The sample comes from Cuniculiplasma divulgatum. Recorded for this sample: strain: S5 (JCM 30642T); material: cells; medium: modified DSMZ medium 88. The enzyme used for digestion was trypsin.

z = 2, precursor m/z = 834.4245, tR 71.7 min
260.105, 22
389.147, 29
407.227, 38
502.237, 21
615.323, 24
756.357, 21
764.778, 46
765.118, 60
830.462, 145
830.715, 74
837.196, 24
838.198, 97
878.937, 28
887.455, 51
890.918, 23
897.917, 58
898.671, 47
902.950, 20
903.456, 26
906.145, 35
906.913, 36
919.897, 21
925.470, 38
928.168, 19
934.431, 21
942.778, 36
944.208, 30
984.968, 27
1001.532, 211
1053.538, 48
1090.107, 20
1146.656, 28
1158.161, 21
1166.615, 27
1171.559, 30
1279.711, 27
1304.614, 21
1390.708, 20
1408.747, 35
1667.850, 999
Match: MQELIMSLSDLPYK
Confidence: high, 90%
Runners-up: none close
Mods: none
Molecular formula: C74H122N16O23S2
Calculated monoisotopic mass: 1666.8310 Da
Precursor error: +2.1 ppm
Intensity explained: 50%
Cleavages seen: 5 of 13
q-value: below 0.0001
Measured neutral mass: 1666.834 Da
Order not shown by the fragments: M1-Q2, M6-L11, P12-K14
Labelled peaks:
260.105  b2
389.147  b3
407.227  y3
502.237  b4
615.323  b5
1053.538  y9
1166.615  y10
1279.711  y11
1390.708  y12-H2O
1408.747  y12
1667.850  precursor